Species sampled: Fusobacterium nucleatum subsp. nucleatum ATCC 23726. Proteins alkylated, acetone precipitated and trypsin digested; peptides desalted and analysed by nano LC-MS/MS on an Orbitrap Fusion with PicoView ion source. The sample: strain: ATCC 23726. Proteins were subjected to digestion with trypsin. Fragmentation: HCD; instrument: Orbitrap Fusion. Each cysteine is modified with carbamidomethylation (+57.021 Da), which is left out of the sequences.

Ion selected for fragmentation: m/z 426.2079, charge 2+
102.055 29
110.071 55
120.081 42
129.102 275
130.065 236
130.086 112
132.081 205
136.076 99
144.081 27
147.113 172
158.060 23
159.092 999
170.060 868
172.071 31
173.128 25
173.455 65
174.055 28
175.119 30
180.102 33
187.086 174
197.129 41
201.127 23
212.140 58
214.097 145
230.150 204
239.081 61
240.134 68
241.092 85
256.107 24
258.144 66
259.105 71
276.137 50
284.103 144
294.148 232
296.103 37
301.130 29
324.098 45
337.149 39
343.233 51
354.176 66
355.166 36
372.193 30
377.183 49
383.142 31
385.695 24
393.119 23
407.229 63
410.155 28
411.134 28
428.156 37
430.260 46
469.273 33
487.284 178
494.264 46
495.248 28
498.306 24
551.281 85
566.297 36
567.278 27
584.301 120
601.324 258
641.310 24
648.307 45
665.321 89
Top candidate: WNGSLM[+15.9949]K [toss-up] or WNGSIM[+15.9949]K [toss-up]
These differ only by I and L, which have the same mass.
Fragment matches, taking the likeliest candidate: 129.10 is y1-H2O, 130.09 is y1-NH3, 147.11 is y1, 159.09 is immonium W, 230.15 is y2-CH4SO, 240.13 is GSL-H2O internal, 241.09 is NGS-H2O internal, 258.14 is GSL internal, 259.11 is NGS internal, 276.14 is y2-H2O, 284.10 is b2-NH3, 294.15 is y2, 301.13 is b2, 343.23 is y3-CH4SO, 407.23 is y3, 428.16 is b4-NH3, 487.28 is y5-CH4SO, 494.26 is y4, 551.28 is y5, 648.31 is y6-NH3, 665.32 is y6